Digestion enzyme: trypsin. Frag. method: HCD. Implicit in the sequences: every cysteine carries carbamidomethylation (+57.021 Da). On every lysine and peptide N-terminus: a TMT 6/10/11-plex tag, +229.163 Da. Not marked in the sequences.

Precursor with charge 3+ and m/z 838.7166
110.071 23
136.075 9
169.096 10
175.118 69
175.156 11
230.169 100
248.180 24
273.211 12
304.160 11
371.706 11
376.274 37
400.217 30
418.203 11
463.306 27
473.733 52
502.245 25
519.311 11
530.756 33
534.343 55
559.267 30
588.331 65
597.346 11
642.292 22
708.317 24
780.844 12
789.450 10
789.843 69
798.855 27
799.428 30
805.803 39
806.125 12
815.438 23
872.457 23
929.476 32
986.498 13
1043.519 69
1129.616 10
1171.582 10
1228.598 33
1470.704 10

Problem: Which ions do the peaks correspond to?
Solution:
230.17 cleaved tag
175.12 y1
1043.52 y12
588.33 b4-H3PO4
1228.60 y15
929.48 y10
799.43 b7-H3PO4
815.44 y8
872.46 y9
986.50 y11
519.31 b3
418.20 y3
304.16 y2
1171.58 y14
1470.70 y19

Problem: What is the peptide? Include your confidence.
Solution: FAAS[+79.9663]PGGM[+15.9949]GGGAGGAGGGGGGGLLNER (confident)

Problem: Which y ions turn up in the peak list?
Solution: y1, y2, y3, y8, y9, y10, y11, y12, y14, y15 and y19.

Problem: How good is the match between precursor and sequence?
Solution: The theoretical value, m/z 838.7180, yields a relative error of -1.7 ppm.